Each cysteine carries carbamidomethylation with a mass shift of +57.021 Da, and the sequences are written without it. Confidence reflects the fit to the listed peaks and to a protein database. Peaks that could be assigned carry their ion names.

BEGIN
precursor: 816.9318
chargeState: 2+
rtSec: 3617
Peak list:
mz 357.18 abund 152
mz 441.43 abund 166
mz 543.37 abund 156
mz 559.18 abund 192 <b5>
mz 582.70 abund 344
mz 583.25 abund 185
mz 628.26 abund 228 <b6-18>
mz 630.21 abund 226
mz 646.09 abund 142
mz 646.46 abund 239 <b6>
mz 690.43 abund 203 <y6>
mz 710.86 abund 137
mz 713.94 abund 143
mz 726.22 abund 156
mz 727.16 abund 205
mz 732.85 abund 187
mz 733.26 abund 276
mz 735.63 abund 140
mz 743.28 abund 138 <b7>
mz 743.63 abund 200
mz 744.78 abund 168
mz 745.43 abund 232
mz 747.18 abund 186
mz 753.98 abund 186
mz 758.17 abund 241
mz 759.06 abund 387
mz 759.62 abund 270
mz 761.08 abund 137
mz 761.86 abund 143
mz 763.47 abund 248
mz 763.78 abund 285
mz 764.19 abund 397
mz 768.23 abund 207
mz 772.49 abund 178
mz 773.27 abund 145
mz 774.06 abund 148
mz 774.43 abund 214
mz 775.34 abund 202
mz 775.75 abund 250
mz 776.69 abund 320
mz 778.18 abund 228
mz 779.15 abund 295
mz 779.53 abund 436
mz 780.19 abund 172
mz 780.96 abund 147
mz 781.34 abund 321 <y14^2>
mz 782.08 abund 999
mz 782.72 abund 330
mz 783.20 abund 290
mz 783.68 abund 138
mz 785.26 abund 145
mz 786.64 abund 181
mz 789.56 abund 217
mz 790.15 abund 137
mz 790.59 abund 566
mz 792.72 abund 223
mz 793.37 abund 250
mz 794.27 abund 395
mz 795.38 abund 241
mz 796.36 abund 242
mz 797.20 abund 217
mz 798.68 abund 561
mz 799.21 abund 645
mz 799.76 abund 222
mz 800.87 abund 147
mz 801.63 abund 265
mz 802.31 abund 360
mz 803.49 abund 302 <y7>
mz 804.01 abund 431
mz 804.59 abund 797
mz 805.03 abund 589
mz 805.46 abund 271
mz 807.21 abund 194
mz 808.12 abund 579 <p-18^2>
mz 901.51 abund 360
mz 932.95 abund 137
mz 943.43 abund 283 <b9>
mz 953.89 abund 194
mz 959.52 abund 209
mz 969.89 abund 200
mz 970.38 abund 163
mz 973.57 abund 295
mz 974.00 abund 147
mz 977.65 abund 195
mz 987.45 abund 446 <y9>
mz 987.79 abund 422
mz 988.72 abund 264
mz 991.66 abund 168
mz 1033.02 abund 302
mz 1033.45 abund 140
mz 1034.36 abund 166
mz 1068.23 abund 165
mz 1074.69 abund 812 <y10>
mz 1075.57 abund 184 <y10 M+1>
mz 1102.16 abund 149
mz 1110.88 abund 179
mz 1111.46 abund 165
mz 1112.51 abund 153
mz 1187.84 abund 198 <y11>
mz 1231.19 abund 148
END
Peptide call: AMDQLSPSLSITELK - probable
Calculated monoisotopic mass: 1631.8440 Da; Error: +3.1 ppm; Bonds covered: 7 of 14

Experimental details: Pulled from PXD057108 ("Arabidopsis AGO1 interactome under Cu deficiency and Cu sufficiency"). The biological source of the sample is Arabidopsis thaliana. The study searches for proteins interacting with ARGONAUTE 1 (AGO1) in Arabidopsis seedlings grown under copper deficiency or copper sufficiency. Twin-Strep-tagged AGO1 complexes from independent transgenic lines were affinity purified and identified by tandem MS, with a TST-GFP line as a control for nonspecific binding. Experimental condition: strain: Col-0; material: seedlings; time: 12 days growth; extract: Strep-Tactin affinity purification of TST-AGO1 complexes. enzyme=trypsin. These are CID spectra acquired on Orbitrap Fusion. Fragment tolerance: 0.5 m/z.